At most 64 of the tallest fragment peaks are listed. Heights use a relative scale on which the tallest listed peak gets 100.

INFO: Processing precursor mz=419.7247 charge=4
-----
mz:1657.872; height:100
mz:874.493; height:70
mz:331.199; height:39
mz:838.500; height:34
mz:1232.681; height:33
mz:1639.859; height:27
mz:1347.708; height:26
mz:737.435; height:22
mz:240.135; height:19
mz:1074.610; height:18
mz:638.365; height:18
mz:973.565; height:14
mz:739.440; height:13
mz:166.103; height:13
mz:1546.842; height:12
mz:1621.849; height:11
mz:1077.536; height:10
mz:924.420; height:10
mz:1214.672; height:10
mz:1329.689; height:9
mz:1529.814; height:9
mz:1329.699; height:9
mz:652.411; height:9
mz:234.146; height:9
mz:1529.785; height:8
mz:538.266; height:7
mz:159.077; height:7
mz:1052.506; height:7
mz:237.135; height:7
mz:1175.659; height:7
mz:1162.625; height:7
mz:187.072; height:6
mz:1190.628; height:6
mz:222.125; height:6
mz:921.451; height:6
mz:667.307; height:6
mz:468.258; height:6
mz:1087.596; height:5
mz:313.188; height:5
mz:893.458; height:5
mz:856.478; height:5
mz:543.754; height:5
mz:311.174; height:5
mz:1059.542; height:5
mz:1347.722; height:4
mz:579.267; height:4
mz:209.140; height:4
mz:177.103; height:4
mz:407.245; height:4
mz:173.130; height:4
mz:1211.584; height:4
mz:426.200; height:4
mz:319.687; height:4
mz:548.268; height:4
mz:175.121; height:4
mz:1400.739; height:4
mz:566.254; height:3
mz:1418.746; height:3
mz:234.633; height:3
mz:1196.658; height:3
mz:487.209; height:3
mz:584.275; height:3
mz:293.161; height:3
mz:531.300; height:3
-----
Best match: EKAN[+0.9840]GTTVHVGIHPSK
Probability correct: 99%
Molecular formula: C72H118N22O24
Matched intensity: 58%
Bonds covered: 14 of 15
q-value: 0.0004
Observed mass: 1674.870 Da
Ion assignments:
234.146  y2 +SK
331.199  y3 +P
166.103  y3²⁺
468.258  y4 +H
234.633  y4²⁺
638.365  y6 +GI
319.687  y6²⁺
737.435  y7 +V
874.493  y8 +H
973.565  y9 +V
1074.610  y10 +T
1175.659  y11 +T
1232.681  y12 +G
1347.708  y13 +N[+0.9840]
1418.746  y14 +A
1546.842  y15 +K
1529.785  b15
313.188  y3-H2O
856.478  y8-H2O
1214.672  y12-H2O
1329.689  y13-H2O
1400.739  y14-H2O
1529.814  y15-NH3
240.135  b2-H2O
311.174  b3-H2O
426.200  b4-H2O
584.275  b6-H2O
921.451  b9-H2O
1077.536  b11-H2O
1190.628  b12-H2O
159.077  int(GT)
187.072  int(AN[+0.9840])
209.140  int(VH-CO)
237.135  int(VH)
407.245  int(HVGI)

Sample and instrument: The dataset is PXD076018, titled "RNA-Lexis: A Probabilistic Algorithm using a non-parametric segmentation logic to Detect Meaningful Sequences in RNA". The origin of the sample is Homo sapiens. Protein digestion was performed with trypsin. Instrument = Orbitrap Exploris 480. Where isotope peaks gave a fragment's charge, it was converted to its singly charged m/z.